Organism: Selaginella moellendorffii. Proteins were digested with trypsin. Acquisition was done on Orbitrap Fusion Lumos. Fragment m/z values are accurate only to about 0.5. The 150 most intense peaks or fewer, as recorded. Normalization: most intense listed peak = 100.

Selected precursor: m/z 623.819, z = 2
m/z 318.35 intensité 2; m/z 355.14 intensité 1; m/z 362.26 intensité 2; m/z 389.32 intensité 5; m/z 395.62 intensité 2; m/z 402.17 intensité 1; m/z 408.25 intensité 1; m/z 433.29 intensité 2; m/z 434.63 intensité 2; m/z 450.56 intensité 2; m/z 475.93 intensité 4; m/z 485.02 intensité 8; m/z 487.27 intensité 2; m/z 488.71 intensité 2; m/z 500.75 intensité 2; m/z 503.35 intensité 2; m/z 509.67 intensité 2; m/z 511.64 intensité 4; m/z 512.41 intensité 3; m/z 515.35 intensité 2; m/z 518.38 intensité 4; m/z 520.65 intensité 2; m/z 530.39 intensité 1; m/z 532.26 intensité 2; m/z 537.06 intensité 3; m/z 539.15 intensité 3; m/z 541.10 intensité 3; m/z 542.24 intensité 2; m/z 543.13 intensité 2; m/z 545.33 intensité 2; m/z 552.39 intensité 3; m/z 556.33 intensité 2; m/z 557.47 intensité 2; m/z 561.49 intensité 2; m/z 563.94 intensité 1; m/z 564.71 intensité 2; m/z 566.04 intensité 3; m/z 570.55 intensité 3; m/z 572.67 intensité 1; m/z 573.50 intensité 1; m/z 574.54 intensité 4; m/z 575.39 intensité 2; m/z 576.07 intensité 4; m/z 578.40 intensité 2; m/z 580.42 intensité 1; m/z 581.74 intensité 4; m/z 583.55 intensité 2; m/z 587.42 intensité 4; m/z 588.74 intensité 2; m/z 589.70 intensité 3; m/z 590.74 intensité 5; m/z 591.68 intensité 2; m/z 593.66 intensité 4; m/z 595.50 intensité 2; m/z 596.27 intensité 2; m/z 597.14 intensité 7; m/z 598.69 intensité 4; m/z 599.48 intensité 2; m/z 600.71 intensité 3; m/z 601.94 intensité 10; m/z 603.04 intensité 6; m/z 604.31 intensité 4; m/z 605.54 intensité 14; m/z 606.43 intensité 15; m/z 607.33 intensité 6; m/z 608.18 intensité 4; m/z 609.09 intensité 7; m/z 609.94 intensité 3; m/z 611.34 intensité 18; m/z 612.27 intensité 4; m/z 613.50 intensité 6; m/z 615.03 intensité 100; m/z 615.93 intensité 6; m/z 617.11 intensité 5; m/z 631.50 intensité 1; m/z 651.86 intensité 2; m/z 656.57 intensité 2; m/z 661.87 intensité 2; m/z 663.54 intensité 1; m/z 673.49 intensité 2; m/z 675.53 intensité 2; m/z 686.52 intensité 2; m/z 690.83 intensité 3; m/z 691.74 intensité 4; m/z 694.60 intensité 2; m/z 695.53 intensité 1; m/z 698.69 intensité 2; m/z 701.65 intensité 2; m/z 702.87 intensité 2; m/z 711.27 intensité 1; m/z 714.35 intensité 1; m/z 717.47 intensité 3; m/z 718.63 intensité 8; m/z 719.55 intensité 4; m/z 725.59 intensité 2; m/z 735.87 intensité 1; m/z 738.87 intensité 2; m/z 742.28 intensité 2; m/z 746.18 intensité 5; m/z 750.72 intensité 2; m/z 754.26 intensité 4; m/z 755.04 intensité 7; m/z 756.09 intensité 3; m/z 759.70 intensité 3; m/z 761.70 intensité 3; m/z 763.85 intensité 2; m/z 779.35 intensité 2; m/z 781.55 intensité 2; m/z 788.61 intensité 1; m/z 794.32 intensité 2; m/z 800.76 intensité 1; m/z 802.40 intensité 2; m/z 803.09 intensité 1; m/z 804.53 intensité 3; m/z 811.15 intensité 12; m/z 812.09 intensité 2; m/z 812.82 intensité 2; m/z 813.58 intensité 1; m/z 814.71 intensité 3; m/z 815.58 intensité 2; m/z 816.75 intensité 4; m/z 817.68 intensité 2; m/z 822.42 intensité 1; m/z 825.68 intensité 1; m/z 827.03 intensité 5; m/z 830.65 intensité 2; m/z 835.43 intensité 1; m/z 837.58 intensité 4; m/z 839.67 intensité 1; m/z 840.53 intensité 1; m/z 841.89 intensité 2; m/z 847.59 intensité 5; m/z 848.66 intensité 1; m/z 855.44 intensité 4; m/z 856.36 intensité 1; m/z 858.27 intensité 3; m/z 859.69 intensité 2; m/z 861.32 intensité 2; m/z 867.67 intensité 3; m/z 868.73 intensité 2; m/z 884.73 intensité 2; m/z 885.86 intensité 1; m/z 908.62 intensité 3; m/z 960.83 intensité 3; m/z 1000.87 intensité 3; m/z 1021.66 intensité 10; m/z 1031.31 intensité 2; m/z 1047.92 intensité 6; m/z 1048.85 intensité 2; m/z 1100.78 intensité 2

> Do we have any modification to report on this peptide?
The answer is no.

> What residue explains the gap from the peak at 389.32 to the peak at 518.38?
Observed 129.06, residue mass 129.04, matched to glutamate (E).

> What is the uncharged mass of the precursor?
Neutral mass = 2 × (m/z − 1.00728) = 1245.623 Da.

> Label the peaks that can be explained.
y3 = 389.32, y4 = 518.38, y5-18 = 613.50, prec-18^2+ = 615.03, y7 = 847.59, y7 13C = 848.66

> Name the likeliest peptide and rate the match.
QASLESLENQK [secure, 98%]

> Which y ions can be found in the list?
y3, y4 and y7.

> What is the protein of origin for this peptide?
TMEM205-like domain-containing protein (SELMODRAFT_440470, D8RDI3), residues 251 to 261 (shared; other genes: 1).

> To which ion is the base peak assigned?
The annotation at m/z 615.03 is prec-18^2+, which stands for the whole peptide after loss of water.

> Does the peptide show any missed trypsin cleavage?
None were missed.